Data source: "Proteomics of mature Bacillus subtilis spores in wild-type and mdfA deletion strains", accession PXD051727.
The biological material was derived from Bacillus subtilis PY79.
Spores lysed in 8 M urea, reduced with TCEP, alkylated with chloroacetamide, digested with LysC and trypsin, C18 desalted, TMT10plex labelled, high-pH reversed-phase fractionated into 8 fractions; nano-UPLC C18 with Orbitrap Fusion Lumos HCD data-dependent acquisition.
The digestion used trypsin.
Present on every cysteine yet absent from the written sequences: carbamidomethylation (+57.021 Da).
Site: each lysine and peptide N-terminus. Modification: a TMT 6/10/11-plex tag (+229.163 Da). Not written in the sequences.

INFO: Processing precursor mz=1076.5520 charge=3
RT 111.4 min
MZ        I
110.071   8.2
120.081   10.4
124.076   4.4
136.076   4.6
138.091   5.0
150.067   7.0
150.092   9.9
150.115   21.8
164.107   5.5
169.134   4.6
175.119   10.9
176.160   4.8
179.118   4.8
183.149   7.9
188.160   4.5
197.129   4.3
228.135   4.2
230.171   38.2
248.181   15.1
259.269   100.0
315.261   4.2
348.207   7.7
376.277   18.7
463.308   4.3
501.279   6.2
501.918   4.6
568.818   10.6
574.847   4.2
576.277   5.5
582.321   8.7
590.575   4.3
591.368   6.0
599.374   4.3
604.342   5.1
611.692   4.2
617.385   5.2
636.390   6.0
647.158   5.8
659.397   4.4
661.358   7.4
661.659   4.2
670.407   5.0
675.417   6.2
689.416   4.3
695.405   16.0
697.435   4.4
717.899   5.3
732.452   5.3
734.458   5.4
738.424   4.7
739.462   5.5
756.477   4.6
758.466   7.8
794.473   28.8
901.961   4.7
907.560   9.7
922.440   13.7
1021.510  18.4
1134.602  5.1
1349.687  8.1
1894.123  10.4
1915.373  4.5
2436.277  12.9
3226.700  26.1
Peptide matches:
  NHTIVLNDANLEDTVTNIVGAAFGSAGER (confidence 0.99)
Mods: only the fixed ones
Elemental formula: C135[13C]4H224N39[15N]O48
Theoretical neutral mass: 3226.6421 Da
Error: -2.5 ppm
Explained intensity: 36%
Protein match: Malonate-semialdehyde dehydrogenase (iolA, P42412)
Position in protein: 255-283
Species: Bacillus subtilis
Measured neutral mass: 3226.634 Da
Residues the ladder does not order: N1-T3, N7-D8, E12-V15, T16-N17, G20-F23, G24-E28
Peak labels: whole tag at 230.17, b5 at 794.47, y11 at 1021.51, b4 at 695.41, y10 at 922.44, y1 at 175.12, b8++ at 568.82, imm(F) at 120.08, b6 at 907.56, b3 at 582.32, imm(H) at 110.07, y14 at 1349.69, b4++ at 348.21, b10++ at 661.36, y6 at 576.28, b11++ at 717.90, y12 at 1134.60, b9++ at 604.34, VGA internal at 228.14